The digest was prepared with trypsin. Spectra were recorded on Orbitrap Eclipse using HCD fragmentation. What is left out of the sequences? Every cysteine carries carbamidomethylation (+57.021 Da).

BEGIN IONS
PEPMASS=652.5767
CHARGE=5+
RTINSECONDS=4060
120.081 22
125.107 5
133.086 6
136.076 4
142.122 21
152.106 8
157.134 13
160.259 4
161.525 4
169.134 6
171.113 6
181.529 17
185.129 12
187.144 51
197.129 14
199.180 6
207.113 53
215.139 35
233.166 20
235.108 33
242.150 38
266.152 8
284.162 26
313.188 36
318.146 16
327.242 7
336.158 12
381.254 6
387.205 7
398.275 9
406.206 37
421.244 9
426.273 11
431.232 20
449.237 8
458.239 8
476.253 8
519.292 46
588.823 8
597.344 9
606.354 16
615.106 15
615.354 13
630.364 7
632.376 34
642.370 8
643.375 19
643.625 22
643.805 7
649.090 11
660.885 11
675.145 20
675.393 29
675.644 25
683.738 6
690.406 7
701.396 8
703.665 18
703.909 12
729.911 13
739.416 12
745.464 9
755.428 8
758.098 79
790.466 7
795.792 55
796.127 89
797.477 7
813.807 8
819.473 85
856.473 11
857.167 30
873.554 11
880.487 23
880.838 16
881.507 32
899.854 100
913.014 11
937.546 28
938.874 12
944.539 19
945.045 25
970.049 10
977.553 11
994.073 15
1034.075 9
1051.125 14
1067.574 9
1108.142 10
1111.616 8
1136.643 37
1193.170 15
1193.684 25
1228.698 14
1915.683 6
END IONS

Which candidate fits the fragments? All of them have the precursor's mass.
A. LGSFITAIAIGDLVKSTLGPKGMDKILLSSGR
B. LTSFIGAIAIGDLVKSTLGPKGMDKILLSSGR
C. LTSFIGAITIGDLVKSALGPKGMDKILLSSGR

Option B. Matched b and y fragment ions: 21 for A, 24 for B and 16 for C.

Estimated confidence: 99%
Peak assignments: immonium F = 120.08; internal AI-CO = 157.13; internal IG = 171.11; internal AI = 185.13; a2 = 187.14; b2-H2O = 197.13; internal SF-CO = 207.11; b2 = 215.14; internal SF = 235.11; internal IGA = 242.15; b3-H2O = 284.16; internal GAIA = 313.19; internal TSF-H2O = 318.15; internal TSF = 336.16; y4 = 406.21; a4 = 421.24; b4-H2O = 431.23; b4 = 449.24; y5 = 519.29; y11++ = 588.82; y6-NH3 = 615.35; y6 = 632.38; y13++ = 701.40; y14++ = 729.91; y7 = 745.46; y22+++ = 758.10; y23+++ = 795.79; y23+++ isotope = 796.13; y24+++ = 819.47; y25+++ = 857.17; y8 = 873.55; y17++ = 880.49; y26+++ = 880.84; y27+++ = 899.85; y28+++ = 937.55; y18++ = 944.54; y18++ isotope = 945.05; y19++ = 994.07; y21++ = 1108.14; y22++ = 1136.64; y23++ = 1193.17; y24++ = 1228.70